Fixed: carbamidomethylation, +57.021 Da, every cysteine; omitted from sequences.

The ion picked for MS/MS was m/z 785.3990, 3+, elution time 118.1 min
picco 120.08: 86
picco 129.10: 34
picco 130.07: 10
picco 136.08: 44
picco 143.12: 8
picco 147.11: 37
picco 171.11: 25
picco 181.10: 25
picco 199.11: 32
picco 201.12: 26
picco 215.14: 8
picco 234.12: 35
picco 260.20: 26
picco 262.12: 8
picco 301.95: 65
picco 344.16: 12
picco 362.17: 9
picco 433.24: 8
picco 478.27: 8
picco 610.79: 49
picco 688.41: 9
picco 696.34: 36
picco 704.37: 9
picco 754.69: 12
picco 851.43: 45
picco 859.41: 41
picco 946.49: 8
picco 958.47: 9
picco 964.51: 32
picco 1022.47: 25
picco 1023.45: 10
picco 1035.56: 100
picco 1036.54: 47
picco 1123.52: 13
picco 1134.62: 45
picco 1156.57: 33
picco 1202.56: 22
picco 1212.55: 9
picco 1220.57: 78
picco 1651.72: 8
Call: KEAFLDFLAVPTYYSMAM(+15.99)LK (0.80); alternatively KEAFLDFLAVPTYYSM(+15.99)AMLK (0.20)
These differ only in where the modification sits.
Observed mass: 2353.175 Da
Peak identities for the leading candidate: 1035.56 is b9; 120.08 is F immonium; 1220.57 is y10; 610.79 is y10^2; 1134.62 is b10; 851.43 is b7; 136.08 is Y immonium; 859.41 is y7; 147.11 is y1; 696.34 is y6; 129.10 is y1-H2O; 1156.57 is y10-CH4SO; 199.11 is int. PT; 964.51 is b8; 260.20 is y2; 181.10 is int. PT-H2O; 1022.47 is y8; 171.11 is int. AV; 1202.56 is y10-H2O; 1123.52 is y9; 344.16 is int. PTY-H2O; 704.37 is b6; 362.17 is int. PTY; 478.27 is y4; 143.12 is int. AV-CO

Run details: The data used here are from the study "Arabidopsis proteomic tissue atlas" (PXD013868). This sample is of Arabidopsis thaliana origin. Experimental condition: strain: Columbia-0; genotype: wild type. Digestion of the proteins employed trypsin. Tandem mass spectra were obtained on Q Exactive HF by means of HCD fragmentation.